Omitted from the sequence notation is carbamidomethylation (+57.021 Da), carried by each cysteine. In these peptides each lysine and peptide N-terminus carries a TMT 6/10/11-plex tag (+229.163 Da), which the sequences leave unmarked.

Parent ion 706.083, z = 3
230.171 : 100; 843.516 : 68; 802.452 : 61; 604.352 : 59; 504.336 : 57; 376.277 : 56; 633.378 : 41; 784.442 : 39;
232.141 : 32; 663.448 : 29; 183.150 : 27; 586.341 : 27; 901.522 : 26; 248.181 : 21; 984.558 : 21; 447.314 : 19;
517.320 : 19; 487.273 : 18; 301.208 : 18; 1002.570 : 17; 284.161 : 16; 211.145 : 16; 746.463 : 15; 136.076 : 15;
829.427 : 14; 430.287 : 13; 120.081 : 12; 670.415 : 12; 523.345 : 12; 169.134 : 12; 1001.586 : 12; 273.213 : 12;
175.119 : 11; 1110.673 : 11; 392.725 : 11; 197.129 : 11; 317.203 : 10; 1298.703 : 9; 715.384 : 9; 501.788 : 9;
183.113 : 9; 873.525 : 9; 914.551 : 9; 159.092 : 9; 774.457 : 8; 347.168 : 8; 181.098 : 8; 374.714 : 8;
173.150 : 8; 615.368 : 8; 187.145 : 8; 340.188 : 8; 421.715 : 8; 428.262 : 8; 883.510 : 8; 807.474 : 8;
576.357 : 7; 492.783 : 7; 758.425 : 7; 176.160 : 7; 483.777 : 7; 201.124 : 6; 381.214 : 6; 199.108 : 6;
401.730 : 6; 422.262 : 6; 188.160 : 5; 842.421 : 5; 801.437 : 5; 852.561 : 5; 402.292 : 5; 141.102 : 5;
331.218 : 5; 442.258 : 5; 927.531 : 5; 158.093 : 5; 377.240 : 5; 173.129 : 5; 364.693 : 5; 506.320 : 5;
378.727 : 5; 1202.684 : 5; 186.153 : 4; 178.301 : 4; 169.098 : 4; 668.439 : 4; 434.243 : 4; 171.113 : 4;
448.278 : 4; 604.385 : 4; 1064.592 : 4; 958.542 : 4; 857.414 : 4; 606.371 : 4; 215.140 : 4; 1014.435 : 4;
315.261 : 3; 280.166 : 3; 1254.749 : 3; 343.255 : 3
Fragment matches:
- 230.171: cleaved tag
- 843.516: y6
- 802.452: b6
- 604.352: b4
- 504.336: y3
- 376.277: y1
- 633.378: y4
- 784.442: b6-H2O
- 183.150: internal-PL-CO
- 586.341: b4-H2O
- 901.522: b7
- 984.558: b8-H2O
- 447.314: y2
- 517.320: b3
- 1002.570: b8
- 211.145: internal-PL
- 746.463: y5
- 430.287: b2
- 1001.586: y8
- 197.129: internal-TL-H2O
- 317.203: b1
- 183.113: internal-LS-H2O
- 873.525: a7
- 914.551: y7
- 774.457: a6
- 181.098: internal-PT-H2O
- 615.368: y4-H2O
- 187.145: internal-TL-CO
- 340.188: internal-PLE
- 883.510: b7-H2O
- 576.357: a4
- 492.783: y8-NH3(2+)
- 201.124: internal-LS
- 199.108: internal-PT
- 422.262: y6(2+)
- 402.292: a2
- 141.102: internal-AP-CO
- 173.129: internal-LS-CO
- 1202.684: b10
- 169.098: internal-AP
- 171.113: internal-PT-CO
- 215.140: internal-TL
ID: SLSSPTVTLSAPLEGAK
Match confidence: 99%
Modifications: only the fixed ones
Formula: C88[13C]8H164N20[15N]2O30
Intensity explained: 63%
Protein match: E3 ubiquitin-protein ligase NEDD4-like (Nedd4l, Q8CFI0)
Residues: 475-491
Neutral mass: 2115.227 Da
Stretches of unproven order: P5-T6

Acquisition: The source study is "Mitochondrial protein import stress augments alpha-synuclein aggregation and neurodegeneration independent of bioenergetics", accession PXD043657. Taxon: Mus musculus. The sample: material: spinal cord, Triton X-100 insoluble fraction; extract: 0.5% Triton X-100 insoluble fraction. Digest: trypsin. Data acquired on Orbitrap Fusion Lumos.